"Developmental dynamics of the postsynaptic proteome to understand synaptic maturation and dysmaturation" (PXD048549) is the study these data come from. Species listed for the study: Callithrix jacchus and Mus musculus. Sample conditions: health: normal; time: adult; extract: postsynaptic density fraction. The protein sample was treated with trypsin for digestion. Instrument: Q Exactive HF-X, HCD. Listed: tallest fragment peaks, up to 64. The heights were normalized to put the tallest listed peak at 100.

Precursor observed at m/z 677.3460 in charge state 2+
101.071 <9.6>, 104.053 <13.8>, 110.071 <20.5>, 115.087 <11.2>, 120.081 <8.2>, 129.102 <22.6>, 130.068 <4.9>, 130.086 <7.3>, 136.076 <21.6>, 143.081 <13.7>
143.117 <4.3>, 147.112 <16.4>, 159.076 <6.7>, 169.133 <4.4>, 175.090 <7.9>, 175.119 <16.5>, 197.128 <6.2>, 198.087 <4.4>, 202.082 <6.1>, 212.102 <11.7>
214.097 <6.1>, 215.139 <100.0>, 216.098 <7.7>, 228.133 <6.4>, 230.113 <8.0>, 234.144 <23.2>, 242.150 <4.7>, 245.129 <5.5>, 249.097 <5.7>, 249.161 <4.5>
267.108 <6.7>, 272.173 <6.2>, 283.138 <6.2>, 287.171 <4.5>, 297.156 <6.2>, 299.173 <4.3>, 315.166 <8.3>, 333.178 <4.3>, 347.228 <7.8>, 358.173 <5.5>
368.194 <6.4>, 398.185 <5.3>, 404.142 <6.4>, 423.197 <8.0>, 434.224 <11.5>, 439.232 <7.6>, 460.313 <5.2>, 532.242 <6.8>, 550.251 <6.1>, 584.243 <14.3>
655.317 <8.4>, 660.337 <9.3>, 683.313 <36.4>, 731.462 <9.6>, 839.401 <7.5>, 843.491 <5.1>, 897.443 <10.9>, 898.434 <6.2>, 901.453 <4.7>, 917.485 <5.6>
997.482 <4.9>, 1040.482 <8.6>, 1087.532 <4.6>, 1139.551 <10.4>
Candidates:
1. AASAGVPYHGEVPV (prob. 75%)
Precursor neutral mass: 1352.677 Da
What each peak is:
101.071 <9.6> ?, 104.053 <13.8> ?, 110.071 <20.5> immonium H, 115.087 <11.2> a2, 120.081 <8.2> ?, 129.102 <22.6> ?, 130.068 <4.9> ?, 130.086 <7.3> ?, 136.076 <21.6> immonium Y, 143.081 <13.7> b2
143.117 <4.3> ?, 147.112 <16.4> ?, 159.076 <6.7> ?, 169.133 <4.4> ?, 175.090 <7.9> ?, 175.119 <16.5> ?, 197.128 <6.2> y2-H2O, 198.087 <4.4> internal SAG-H2O, 202.082 <6.1> ?, 212.102 <11.7> b3-H2O
214.097 <6.1> ?, 215.139 <100.0> y2, 216.098 <7.7> internal SAG, 228.133 <6.4> internal AGV, 230.113 <8.0> b3, 234.144 <23.2> ?, 242.150 <4.7> ?, 245.129 <5.5> ?, 249.097 <5.7> ?, 249.161 <4.5> ?
267.108 <6.7> ?, 272.173 <6.2> ?, 283.138 <6.2> b4-H2O, 287.171 <4.5> ?, 297.156 <6.2> ?, 299.173 <4.3> ?, 315.166 <8.3> internal SAGV, 333.178 <4.3> ?, 347.228 <7.8> ?, 358.173 <5.5> b5
368.194 <6.4> ?, 398.185 <5.3> internal PYH, 404.142 <6.4> ?, 423.197 <8.0> internal HGEV, 434.224 <11.5> ?, 439.232 <7.6> b6-H2O, 460.313 <5.2> ?, 532.242 <6.8> ?, 550.251 <6.1> ?, 584.243 <14.3> internal PYHGE
655.317 <8.4> ?, 660.337 <9.3> ?, 683.313 <36.4> internal PYHGEV, 731.462 <9.6> ?, 839.401 <7.5> ?, 843.491 <5.1> ?, 897.443 <10.9> y8, 898.434 <6.2> ?, 901.453 <4.7> ?, 917.485 <5.6> ?
997.482 <4.9> ?, 1040.482 <8.6> b11, 1087.532 <4.6> ?, 1139.551 <10.4> b12